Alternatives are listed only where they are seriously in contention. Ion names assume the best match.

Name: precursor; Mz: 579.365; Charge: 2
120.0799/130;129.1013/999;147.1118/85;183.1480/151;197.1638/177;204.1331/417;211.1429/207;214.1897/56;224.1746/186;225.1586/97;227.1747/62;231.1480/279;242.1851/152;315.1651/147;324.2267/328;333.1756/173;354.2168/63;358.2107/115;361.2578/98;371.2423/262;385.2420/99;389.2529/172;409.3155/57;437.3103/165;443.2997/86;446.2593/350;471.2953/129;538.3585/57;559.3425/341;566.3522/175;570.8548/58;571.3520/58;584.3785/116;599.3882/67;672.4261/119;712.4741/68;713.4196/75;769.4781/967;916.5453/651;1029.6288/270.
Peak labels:
147.1118	y1 +K
204.1331	y2 +G
333.1756	y3 +E
446.2593	y4 +L
559.3425	y5 +I
672.4261	y6 +I
769.4781	y7 +P
385.2420	y7^2
916.5453	y8 +F
1029.6288	y9 +L
242.1851	b2 +KL
389.2529	b3 +F
599.3882	b5 +PI
712.4741	b6 +I
129.1013	y1-H2O
315.1651	y3-H2O
224.1746	b2-H2O
225.1586	b2-NH3
371.2423	b3-H2O
214.1897	a2
361.2578	a3
570.8548	p-NH3^2
183.1480	internal PI-CO
211.1429	internal PI
227.1747	internal II
324.2267	internal PII
358.2107	internal LFP
437.3103	internal PIIL
471.2953	internal LFPI
566.3522	internal PIILE
120.0799	imm(F)
571.3520	p-NH3^2+i
Candidate: KLFPIILEGK
Confidence: confident, 99%
Modifications: none | Elemental formula: C57H96N12O13 | Calculated mass: 1156.7220 Da | Share of listed intensity explained: 89% | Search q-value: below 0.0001 | Source protein: Glutamate synthase [NADPH] large chain (Fjoh_2161, A5FHX7) | Protein positions: 294-303 | Species: Flavobacterium johnsoniae

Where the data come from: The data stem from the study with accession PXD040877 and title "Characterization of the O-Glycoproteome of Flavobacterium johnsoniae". Organism(s): Flavobacterium johnsoniae UW101. The sample: strain: UW101; material: soluble fraction; extract: SDS-PAGE gel bands, trypsin digest. Proteins were digested with trypsin. The instrument was Orbitrap Fusion Lumos.